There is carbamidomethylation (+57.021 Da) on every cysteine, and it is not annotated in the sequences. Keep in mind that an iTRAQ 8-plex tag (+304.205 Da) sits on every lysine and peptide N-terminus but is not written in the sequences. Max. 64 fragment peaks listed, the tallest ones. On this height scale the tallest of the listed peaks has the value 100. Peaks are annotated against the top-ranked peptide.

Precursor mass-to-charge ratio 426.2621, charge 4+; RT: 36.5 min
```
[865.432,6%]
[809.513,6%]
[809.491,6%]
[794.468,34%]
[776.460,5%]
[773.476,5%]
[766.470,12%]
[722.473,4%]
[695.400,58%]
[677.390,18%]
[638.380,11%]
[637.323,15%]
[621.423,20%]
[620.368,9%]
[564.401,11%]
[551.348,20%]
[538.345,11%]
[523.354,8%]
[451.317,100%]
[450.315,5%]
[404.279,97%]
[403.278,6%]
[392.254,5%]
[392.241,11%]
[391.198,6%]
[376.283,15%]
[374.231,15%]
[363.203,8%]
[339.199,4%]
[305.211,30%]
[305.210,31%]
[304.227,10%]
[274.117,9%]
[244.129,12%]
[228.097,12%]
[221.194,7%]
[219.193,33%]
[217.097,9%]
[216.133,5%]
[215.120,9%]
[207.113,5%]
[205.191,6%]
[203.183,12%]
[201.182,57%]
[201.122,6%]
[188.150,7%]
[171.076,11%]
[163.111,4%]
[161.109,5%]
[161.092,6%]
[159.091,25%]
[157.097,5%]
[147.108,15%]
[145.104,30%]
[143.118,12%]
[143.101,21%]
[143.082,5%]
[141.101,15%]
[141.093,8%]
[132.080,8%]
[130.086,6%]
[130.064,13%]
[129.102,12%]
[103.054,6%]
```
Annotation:
129.10 internal GV-28
157.10 internal GV
244.13 internal SGV
305.21 cleaved tag
376.28 a1
391.20 internal FSGV
404.28 b1
451.32 y1
523.35 a2
551.35 b2
564.40 y2
620.37 b3-18
621.42 y3
638.38 b3
677.39 b4-18
695.40 b4
722.47 y4
766.47 a5
776.46 b5-18
794.47 b5
Best match: VFSGVVSTGLK
Confidence: 0.99
Formula: C64[13C]14H132N18[15N]2O21 | Calculated mass: 1701.0286 Da | Mass error: -5.5 ppm | Share of listed intensity explained: 49% | Cleavages seen: 9 of 10 | Protein: Elongation factor 2 (Eef2, P58252) | Taxon: Mus musculus | Observed mass: 1701.019 Da | Order not shown by the fragments: V6-S7

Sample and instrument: Sample organism: Mus musculus. The sample: material: cultured fibroblast cells; time: 24 h treatment; medium: DMEM with 10% fetal bovine serum; mixed in run: normal NIH-3T3 and Ras-transformed NIH-3T3 cells treated with vehicle (DMSO), geldanamycin, PU-H71 or pochoxime A. Protease used: trypsin. Tandem mass spectra were obtained on TripleTOF 5600.